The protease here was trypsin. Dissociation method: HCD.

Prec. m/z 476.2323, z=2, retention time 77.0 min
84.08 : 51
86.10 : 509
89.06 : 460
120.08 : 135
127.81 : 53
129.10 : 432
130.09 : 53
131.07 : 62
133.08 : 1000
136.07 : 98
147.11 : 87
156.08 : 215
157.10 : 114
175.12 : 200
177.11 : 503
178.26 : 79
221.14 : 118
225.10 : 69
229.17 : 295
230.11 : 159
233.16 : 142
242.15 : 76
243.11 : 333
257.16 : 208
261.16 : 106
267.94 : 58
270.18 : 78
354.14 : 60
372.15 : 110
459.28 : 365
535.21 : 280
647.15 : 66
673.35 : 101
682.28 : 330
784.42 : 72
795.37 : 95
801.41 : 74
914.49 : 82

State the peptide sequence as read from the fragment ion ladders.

The precursor appears at m/z 476.2323 with charge 2+; its neutral mass is 950.450 Da.

Here is the y series, read from the C-terminus and starting from water plus a proton (19.018):
y1 156.08: +137.06 = H
y2 243.11: +87.03 = S
y3 372.15: +129.04 = E
y4 535.21: +163.06 = Y
y5 682.28: +147.07 = F
y6 795.37: +113.09 = L/I
Delta (MH+ - last y): 156.09 = possibly R, or G + V (order not shown)

Beginning at a proton (1.007), read the b ions from the N-terminus:
b ion 157.10: +156.09 = possibly R, or G + V (order not shown)
b ion 270.18: +113.08 = L/I

So far the sequence reads {156.09}LFYESH, with masses in place of the unread parts. L = Leu or Ile.

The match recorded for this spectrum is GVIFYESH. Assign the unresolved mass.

156.09 = GV (calculated 156.090)
Peptide mass: 950.450 Da (calculated).

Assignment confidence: 99%
Fragment matches:
86.10 → imm. L/I
129.10 → a2
243.11 → y2
682.28 → y5
535.21 → y4
156.08 → y1
120.08 → imm. F
157.10 → b2
372.15 → y3
136.07 → imm. Y
795.37 → y6
270.18 → b3
225.10 → y2-18
354.14 → y3-18